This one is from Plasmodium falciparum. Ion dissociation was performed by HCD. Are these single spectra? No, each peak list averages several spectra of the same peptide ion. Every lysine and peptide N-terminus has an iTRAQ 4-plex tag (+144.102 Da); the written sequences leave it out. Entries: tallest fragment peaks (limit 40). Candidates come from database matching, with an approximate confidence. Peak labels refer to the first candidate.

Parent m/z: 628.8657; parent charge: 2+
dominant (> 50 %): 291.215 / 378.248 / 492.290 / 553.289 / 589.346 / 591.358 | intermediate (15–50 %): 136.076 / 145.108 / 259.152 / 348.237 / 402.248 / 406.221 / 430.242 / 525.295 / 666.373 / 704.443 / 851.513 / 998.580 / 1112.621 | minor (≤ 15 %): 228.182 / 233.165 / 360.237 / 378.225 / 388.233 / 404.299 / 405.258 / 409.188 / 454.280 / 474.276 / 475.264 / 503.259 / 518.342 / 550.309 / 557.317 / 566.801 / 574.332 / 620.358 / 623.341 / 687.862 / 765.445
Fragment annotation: 291.215: y1 +K; 378.248: y2 +S; 492.290: y3 +N; 591.358: y4 +V; 704.443: y5 +I; 851.513: y6 +F; 998.580: y7 +F; 259.152: b1 +N; 406.221: b2 +F; 553.289: b3 +F; 666.373: b4 +I; 765.445: b5 +V; 360.237: y2-H2O; 474.276: y3-H2O; 475.264: y3-NH3; 574.332: y4-NH3; 378.225: a2; 525.295: a3; 620.358: prec-NH3++; 145.108: whole tag
Peptide: NFFIVNSK
Confidence in the match: 0.99
Elemental formula: C54[13C]6H93N13[15N]2O14
Theoretical neutral mass: 1255.7168 Da
Intensity explained: 66%
Residues whose order the peaks leave open: none